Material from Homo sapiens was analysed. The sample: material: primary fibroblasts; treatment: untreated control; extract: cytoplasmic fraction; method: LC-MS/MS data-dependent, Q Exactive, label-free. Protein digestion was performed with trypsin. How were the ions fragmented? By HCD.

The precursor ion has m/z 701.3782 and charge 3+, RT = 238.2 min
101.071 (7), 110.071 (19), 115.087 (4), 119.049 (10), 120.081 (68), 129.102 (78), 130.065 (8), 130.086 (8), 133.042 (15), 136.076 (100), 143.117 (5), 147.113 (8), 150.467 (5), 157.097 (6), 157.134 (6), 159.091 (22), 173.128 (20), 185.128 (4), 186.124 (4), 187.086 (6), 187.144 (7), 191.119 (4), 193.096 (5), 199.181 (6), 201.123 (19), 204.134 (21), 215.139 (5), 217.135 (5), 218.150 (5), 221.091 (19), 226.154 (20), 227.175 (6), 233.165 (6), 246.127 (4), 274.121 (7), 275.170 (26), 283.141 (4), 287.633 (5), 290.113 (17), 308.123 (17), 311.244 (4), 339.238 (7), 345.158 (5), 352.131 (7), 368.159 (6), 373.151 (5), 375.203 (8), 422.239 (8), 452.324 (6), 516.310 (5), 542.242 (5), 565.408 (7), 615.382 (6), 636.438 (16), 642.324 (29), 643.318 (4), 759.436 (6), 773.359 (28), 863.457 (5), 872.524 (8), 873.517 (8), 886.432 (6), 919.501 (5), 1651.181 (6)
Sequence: YGSIPKLILAC(+57.02)IMGYFAGK - 99%
Mods: carbamidomethylation on C11
Elemental formula: C99H156N22O24S2
Calculated mass: 2101.1104 Da
Taxon: Homo sapiens
Neutral mass: 2101.113 Da
Residues the ladder does not order: Y1-G2, I4-L7, L9-I12, G14-Y15
Fragment annotation:
101.071 7 ?
110.071 19 ?
115.087 4 ?
119.049 10 ?
120.081 68 imm F
129.102 78 y1-H2O
130.065 8 ?
130.086 8 y1-NH3
133.042 15 imm C(cam)
136.076 100 imm Y
143.117 5 ?
147.113 8 y1
150.467 5 ?
157.097 6 ?
157.134 6 int LA-CO
159.091 22 ?
173.128 20 int SI-CO
185.128 4 int LA
186.124 4 y2-H2O
187.086 6 ?
187.144 7 ?
191.119 4 ?
193.096 5 a2
199.181 6 int LI-CO
201.123 19 int SI
204.134 21 y2
215.139 5 ?
217.135 5 ?
218.150 5 ?
221.091 19 b2
226.154 20 int PK
227.175 6 int LI
233.165 6 ?
246.127 4 int C(+57.02)I-CO
274.121 7 int C(+57.02)I
275.170 26 y3
283.141 4 ?
287.633 5 ?
290.113 17 b3-H2O
308.123 17 b3
311.244 4 ?
339.238 7 int IPK
345.158 5 int LAC(+57.02)
352.131 7 int MGY
368.159 6 int GYF
373.151 5 ?
375.203 8 ?
422.239 8 y4
452.324 6 int IPKL
516.310 5 ?
542.242 5 ?
565.408 7 int PKLIL
615.382 6 ?
636.438 16 int PKLILA
642.324 29 y6
643.318 4 ?
759.436 6 b7
773.359 28 y7
863.457 5 ?
872.524 8 b8
873.517 8 ?
886.432 6 ?
919.501 5 ?
1651.181 6 ?